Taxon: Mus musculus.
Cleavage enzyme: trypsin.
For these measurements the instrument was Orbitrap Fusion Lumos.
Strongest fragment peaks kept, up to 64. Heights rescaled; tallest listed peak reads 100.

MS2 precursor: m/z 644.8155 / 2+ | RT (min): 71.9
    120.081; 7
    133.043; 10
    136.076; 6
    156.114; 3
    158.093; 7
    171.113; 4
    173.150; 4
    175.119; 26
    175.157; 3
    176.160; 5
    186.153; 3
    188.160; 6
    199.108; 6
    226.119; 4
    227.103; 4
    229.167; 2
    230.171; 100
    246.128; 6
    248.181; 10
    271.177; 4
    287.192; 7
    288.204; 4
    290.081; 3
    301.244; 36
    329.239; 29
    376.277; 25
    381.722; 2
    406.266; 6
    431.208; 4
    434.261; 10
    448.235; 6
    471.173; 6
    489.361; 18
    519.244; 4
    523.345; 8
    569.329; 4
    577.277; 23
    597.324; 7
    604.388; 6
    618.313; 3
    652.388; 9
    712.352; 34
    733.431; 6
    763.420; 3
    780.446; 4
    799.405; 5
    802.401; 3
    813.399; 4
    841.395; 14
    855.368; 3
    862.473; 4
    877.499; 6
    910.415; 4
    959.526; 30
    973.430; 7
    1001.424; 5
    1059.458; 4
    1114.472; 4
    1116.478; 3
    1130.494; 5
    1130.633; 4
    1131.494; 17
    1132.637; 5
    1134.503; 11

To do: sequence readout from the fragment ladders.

The uncharged mass of the precursor at m/z 644.8155 (2+) is 1287.616 Da.

y series | from C-terminus | start H2O + H+ (19.018):
y1 175.119: +156.101 = R
y2 288.204: +113.085 = L/I
y3 448.235: +160.031 = C(+57.02)
y4 577.277: +129.042 = E
y6 855.368: +278.091 = a gap, perhaps D + Y, or F + M, or M + M(+15.99)
From: last y ion; to: whole peptide (MH+); difference: 433.26 = a gap, perhaps F + G, after taking off the terminal +229.16

Take a proton (1.007) as the start and read the b series from the N-terminus:
b1 287.192: +286.185 = G with the terminal +229.16
b2 434.261: +147.069 = F
b3 597.324: +163.063 = Y
b4 712.352: +115.028 = D
b5 841.395: +129.043 = E
b6 1001.424: +160.029 = C(+57.02)
MH+ - H2O - last b ion: 269.19 = a gap, perhaps L/I + R

With a calculated mass of 1287.612 Da, (+229.16)-GFYDEC(+57.02)LR is the matched peptide. Caveat: nothing in these steps tells L from I.

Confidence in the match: almost certain
Ions assigned: y1 (175.119) | y2 (288.204) | y3 (448.235) | y4 (577.277) | y6 (855.368) | b1 (287.192) | b2 (434.261) | b3 (597.324) | b4 (712.352) | b5 (841.395) | b6 (1001.424) | y1-NH3 (158.093) | y2-NH3 (271.177) | y3-NH3 (431.208) | a2 (406.266) | a3 (569.329) | a5 (813.399) | a6 (973.430) | imm(F) (120.081) | imm(C(cam)) (133.043) | imm(Y) (136.076) | cleaved tag (230.171)